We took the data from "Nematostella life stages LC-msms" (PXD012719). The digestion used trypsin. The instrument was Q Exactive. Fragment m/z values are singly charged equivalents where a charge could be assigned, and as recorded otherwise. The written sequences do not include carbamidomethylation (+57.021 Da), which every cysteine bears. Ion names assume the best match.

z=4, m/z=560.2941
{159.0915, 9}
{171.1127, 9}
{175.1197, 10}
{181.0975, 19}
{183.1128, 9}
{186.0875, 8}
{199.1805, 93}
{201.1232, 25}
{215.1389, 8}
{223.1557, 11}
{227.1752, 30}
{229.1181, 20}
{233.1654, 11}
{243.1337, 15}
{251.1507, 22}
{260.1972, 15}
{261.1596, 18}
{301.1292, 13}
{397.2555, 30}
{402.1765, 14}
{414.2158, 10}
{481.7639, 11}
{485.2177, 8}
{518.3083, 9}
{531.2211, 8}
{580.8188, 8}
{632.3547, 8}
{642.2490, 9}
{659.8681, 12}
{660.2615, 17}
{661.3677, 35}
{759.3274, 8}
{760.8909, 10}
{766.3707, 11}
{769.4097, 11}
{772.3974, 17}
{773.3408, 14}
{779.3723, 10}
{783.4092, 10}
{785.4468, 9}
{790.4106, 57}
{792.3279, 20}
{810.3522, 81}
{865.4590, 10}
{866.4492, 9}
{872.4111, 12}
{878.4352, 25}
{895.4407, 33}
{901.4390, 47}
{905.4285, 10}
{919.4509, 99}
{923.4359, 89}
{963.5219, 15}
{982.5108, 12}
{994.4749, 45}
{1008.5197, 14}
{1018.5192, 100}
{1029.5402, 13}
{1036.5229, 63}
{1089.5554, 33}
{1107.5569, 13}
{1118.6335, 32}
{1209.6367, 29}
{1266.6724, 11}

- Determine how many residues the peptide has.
  The peptide is 19 residues long.

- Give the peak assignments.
  260.1972 -> y2 +IK | 397.2555 -> y3 +H | 661.3677 -> y5 +TY | 790.4106 -> y6 +E | 919.4509 -> y7 +E | 1018.5192 -> y8 +V | 1089.5554 -> y9 +A | 227.1752 -> b2 +II | 865.4590 -> b7 | 1036.5229 -> b9 +GN | 772.3974 -> y6-H2O | 901.4390 -> y7-H2O | 199.1805 -> a2 | 1008.5197 -> a9 | 171.1127 -> internal AV | 201.1232 -> internal EV-CO | 215.1389 -> internal IE-CO | 223.1557 -> internal HI-CO | 229.1181 -> internal EV | 243.1337 -> internal IE | 251.1507 -> internal HI | 301.1292 -> internal YH | 402.1765 -> internal TYH | 414.2158 -> internal YHI | 531.2211 -> internal ETYH | 159.0915 -> Imm-W

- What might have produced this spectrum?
  IIEVSHWGNIAVEETYHIK [99%]

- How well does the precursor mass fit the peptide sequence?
  The m/z calculates to 560.2943, so the error is -0.3 ppm.

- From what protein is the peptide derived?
  Dolichyl-diphosphooligosaccharide--protein glycosyltransferase subunit 1 (NEMVEDRAFT_v1g241029, A7RVR9), residues 230 to 248.